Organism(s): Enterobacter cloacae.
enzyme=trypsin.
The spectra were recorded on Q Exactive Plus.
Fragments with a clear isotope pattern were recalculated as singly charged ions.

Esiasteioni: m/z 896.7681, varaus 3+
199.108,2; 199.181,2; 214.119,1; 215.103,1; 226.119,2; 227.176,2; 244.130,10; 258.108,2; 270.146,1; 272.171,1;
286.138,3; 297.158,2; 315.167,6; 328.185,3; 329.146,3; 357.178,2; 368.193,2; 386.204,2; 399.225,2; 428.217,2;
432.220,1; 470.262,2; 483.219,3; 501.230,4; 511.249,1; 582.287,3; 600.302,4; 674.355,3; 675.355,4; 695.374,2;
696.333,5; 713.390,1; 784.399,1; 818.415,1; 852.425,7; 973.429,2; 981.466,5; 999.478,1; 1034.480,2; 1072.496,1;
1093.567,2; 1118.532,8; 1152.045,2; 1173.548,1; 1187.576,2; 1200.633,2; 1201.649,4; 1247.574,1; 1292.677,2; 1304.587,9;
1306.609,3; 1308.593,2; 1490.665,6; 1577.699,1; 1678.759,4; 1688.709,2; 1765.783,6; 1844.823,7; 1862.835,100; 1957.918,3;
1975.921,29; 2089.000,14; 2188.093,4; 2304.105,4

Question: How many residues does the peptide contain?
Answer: 26 residues in total.

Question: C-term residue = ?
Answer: R (arginine).

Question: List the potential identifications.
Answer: TAAAADVILPSTSWGEHEGVYTAADR (0.99)

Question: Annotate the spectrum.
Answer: y4 432.220, y6 696.333, y8 852.425, y9 981.466, y10 1118.532, y11 1247.574, y12 1304.587, y13 1490.665, y14 1577.699, y15 1678.759, y16 1765.783, y17 1862.835, y18 1975.921, y19 2089.000, y20 2188.093, y21(2+) 1152.045, y22(2+) 1187.576, b3 244.130, b4 315.167, b5 386.204, b6 501.230, b7 600.302, b8 713.390, y17-18 1844.823, y18-18 1957.918, b3-18 226.119, b4-18 297.158, b5-18 368.193, b6-18 483.219, b7-18 582.287, b8-18 695.374, internal IL-28 199.181, internal AAA 214.119, internal DV 215.103, internal IL 227.176, internal AAD 258.108, internal ADV 286.138, internal DVI 328.185, internal AAAD 329.146, internal AADV 357.178, internal ADVI 399.225

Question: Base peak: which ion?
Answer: Peak m/z 1862.835 -> y17: the last 17 residues (PSTSWGEHEGVYTAADR), charge 1+.

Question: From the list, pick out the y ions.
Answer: y4, y6, y8, y9, y10, y11, y12, y13, y14, y15, y16, y17, y18, y19, y20, y21 and y22.